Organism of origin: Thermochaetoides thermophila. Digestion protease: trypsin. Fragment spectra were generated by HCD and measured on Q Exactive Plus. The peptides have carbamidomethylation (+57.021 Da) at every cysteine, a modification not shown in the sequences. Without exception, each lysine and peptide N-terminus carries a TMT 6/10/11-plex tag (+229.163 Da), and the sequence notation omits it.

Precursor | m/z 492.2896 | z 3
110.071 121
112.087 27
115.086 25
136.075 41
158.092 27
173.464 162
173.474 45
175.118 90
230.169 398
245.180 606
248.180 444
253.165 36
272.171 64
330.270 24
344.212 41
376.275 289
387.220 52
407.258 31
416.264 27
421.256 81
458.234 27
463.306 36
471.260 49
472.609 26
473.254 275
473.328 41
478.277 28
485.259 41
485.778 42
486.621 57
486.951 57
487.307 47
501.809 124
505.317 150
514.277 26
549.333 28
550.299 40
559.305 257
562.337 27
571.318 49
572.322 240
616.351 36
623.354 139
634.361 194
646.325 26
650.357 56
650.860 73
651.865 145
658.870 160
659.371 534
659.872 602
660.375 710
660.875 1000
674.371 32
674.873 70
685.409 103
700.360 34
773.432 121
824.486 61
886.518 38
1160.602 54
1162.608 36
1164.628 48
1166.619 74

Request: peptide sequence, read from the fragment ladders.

The neutral mass of the precursor (m/z 492.2896, 3+) is 1473.847 Da.

y ladder (C-terminus first), start = water + proton (19.018):
y1 376.275: +357.257 = K(+229.16)
y2 505.317: +129.042 = E
y3 634.361: +129.044 = E
Last y ion to whole peptide (MH+): 840.49 = a gap (residues unknown)

Here is the b series, read from the N-terminus and starting from a proton (1.007):
b1 344.212: +343.205 = N with the terminal +229.16
b2 473.254: +129.042 = E
b3 572.322: +99.068 = V
b4 685.409: +113.087 = L/I

From b 685.409, y 634.361 and the neutral mass: 156.09 = R

Answer: the peptide is NEVLREEK, with calculated mass 1473.856 Da. The ladders do not distinguish L from I.

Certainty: confident, 99%
Labelled peaks:
immonium R-NH3: 112.087
whole tag: 230.169
y2^2: 253.165
b1: 344.212
y1: 376.275
y4-NH3^2: 387.220
b5^2: 421.256
b2: 473.254
b6^2: 485.778
y2-H2O: 487.307
y6^2: 501.809
y2: 505.317
b7^2: 550.299
b3: 572.322
y3-H2O: 616.351
y3: 634.361
b4: 685.409
y4-NH3: 773.432
b5-NH3: 824.486
y5-NH3: 886.518